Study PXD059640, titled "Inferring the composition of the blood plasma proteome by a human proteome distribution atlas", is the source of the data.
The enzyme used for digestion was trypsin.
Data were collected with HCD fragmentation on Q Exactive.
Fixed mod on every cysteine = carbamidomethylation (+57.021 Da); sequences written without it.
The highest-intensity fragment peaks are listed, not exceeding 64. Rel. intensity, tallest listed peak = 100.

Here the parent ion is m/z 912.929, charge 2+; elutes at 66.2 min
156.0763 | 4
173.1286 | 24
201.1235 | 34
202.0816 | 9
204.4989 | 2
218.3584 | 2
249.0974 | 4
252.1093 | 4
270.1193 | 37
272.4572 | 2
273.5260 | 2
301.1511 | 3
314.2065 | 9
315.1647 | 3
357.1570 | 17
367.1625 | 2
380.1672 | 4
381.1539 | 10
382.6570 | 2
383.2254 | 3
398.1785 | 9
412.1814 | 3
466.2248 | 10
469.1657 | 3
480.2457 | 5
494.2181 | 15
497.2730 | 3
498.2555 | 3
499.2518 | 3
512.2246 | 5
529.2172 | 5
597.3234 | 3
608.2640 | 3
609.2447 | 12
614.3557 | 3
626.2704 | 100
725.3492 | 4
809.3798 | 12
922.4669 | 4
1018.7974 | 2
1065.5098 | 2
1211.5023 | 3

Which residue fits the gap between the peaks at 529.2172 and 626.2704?
Delta = 97.0532; match: proline (P) (residue mass 97.0528).

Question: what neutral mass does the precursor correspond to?
1823.843 Da, which is the difference m/z − 1.00728 multiplied by 2.

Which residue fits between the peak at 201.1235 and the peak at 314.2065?
Taking the difference yields 113.0830, in agreement with leucine or isoleucine (L/I), residue mass 113.0841.

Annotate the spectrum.
173.13: a2, 201.12: b2, 202.08: internal SN, 252.11: y2-H2O, 270.12: y2, 301.15: internal SNV, 314.21: b3, 315.16: internal LSN, 357.16: internal PMQ, 380.17: y3-H2O, 381.15: y3-NH3, 383.23: b4-H2O, 398.18: y3, 494.22: internal PMQH, 497.27: b5-H2O, 498.26: b5-NH3, 529.22: y4, 597.32: b6-NH3, 609.24: y5-NH3, 614.36: b6, 626.27: y5, 725.35: y6, 1211.50: y11

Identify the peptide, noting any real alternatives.
1) SLLSNVEGDNAVPMQHN, probability 99%